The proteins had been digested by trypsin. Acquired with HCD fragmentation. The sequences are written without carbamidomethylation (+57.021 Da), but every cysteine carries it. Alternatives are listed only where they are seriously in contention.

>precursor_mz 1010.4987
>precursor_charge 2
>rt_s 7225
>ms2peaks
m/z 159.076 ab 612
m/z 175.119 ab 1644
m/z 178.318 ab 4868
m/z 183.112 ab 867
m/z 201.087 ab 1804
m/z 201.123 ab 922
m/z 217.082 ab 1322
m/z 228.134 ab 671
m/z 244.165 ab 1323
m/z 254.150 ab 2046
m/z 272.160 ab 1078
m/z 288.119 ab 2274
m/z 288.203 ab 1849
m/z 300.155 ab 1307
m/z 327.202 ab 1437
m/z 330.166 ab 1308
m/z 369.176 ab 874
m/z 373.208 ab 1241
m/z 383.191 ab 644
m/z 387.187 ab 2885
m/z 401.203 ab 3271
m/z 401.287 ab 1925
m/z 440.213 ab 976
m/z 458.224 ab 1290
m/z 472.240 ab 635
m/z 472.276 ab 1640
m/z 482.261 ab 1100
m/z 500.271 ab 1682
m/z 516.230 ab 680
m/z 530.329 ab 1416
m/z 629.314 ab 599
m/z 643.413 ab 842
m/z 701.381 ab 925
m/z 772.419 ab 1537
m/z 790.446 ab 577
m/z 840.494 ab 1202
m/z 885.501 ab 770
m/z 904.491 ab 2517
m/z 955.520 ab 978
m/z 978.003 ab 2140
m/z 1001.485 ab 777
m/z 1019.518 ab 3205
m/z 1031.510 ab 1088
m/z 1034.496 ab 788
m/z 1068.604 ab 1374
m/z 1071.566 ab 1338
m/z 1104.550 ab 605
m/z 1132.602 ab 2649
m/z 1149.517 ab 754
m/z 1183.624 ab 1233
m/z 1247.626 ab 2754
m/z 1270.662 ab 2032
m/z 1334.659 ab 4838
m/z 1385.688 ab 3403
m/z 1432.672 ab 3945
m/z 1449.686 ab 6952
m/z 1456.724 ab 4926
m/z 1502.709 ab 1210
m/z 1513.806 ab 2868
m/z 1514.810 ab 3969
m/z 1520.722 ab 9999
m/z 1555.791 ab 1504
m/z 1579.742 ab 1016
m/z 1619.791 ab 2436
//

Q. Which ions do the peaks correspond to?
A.
159.08 int(SA)
175.12 y1
183.11 b2-H2O
201.09 int(AE)
201.12 b2
244.17 a3
254.15 b3-H2O
272.16 b3
288.12 int(SAE)
288.20 y2
300.16 int(AEV)
373.21 a4
383.19 b4-H2O
387.19 int(SAEV)
401.20 b4
401.29 y3
472.28 a5
482.26 b5-H2O
500.27 b5
530.33 y4
643.41 y5
790.45 y6
840.49 y7-CH4SO
904.49 y7
955.52 y8-CH4SO
1001.49 b10
1019.52 y8
1068.60 y9-CH4SO
1132.60 y9
1183.62 y10-CH4SO
1247.63 y10
1270.66 y11-CH4SO
1334.66 y11
1385.69 y12-CH4SO
1432.67 y12-NH3
1449.69 y12
1456.72 y13-CH4SO
1502.71 y13-H2O
1520.72 y13
1555.79 y14-CH4SO
1619.79 y14

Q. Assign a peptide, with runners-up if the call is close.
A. LSAEVADSDLDNM[Oxidation]LEILR
Confidence: confident